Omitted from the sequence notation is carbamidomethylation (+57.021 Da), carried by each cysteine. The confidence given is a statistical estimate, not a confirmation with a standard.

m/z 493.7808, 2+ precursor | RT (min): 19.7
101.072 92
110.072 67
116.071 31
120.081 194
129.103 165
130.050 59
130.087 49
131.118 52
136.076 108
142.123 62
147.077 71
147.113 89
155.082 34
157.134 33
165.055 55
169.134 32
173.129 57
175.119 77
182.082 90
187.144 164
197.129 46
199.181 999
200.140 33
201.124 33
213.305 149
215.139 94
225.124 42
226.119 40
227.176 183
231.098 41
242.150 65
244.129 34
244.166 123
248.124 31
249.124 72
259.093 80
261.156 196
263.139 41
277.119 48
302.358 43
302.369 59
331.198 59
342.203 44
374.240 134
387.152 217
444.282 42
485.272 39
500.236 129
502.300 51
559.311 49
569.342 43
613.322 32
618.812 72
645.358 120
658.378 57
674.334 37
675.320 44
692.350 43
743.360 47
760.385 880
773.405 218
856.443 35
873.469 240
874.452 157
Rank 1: IIDE(+14.02)QLNK
ID confidence: 0.90
PTMs: methylation on E4; Theoretical neutral mass: 985.5444 Da; Precursor mass error: +2.7 ppm; Bond coverage: 7 of 7; Protein: DotC (dotC, A0A128XJK1); Residues: 78-85; Species: Legionella pneumophila; Observed mass: 985.547 Da
Fragment assignments: Q immonium = 101.072, y1-H2O = 129.103, y1-NH3 = 130.087, y1 = 147.113, a2 = 199.181, b2 = 227.176, DE(+14.02)-CO internal = 231.098, QL internal = 242.150, y2-NH3 = 244.129, DE(+14.02) internal = 259.093, y2 = 261.156, b3 = 342.203, y3 = 374.240, DE(+14.02)Q internal = 387.152, precursor-NH3²⁺ = 485.272, IDE(+14.02)Q internal = 500.236, y4 = 502.300, b5 = 613.322, y5 = 645.358, y6-NH3 = 743.360, y6 = 760.385, y7-NH3 = 856.443, y7 = 873.469

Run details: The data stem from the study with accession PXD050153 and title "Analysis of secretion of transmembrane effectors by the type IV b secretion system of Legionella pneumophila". Organism: Legionella pneumophila. The sample was digested using trypsin. Instrument and fragmentation method: Q Exactive, HCD.